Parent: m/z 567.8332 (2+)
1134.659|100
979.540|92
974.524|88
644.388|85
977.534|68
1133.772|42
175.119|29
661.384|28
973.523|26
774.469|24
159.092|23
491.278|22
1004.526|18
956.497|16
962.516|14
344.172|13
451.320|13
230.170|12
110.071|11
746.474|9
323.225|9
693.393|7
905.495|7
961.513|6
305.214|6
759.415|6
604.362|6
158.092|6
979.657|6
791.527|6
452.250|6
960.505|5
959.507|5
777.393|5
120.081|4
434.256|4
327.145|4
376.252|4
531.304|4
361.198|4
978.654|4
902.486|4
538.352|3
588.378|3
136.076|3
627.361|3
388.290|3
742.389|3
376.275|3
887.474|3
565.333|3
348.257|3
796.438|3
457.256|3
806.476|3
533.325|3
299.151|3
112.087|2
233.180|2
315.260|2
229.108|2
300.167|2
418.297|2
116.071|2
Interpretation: [TMTpro]-ADLGLWR
Probability correct: 0.99
Mods: a TMTpro tag on the N-terminus | Theoretical neutral mass: 1133.6518 Da | Mass error: +0.1 ppm | Intensity explained: 42% | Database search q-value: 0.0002 | Organism: Rattus norvegicus | Stretches of unproven order: none
Labelled peaks: precursor (1134.659), y5 (644.388), y1 (175.119), b4 (661.384), b5 (774.469), imm. W (159.092), b2 (491.278), y2-NH3 (344.172), a5 (746.474), intact tag (305.214), y6 (759.415), b3 (604.362), y1-NH3 (158.092), b1 (376.252), y4 (531.304), y2 (361.198), y5-NH3 (627.361), y6-NH3 (742.389), a1 (348.257), y3-NH3 (457.256), imm. R-NH3 (112.087)

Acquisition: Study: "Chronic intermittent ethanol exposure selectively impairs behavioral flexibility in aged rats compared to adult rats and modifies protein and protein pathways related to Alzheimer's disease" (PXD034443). Sampled organism(s): Rattus norvegicus. Experimental condition: material: hippocampus; time: young adult (8 weeks old at start); tmt mix: ethanol gavage and water gavage rats; fraction: 8. Enzymatic digestion was performed using trypsin. The data come from Q Exactive HF.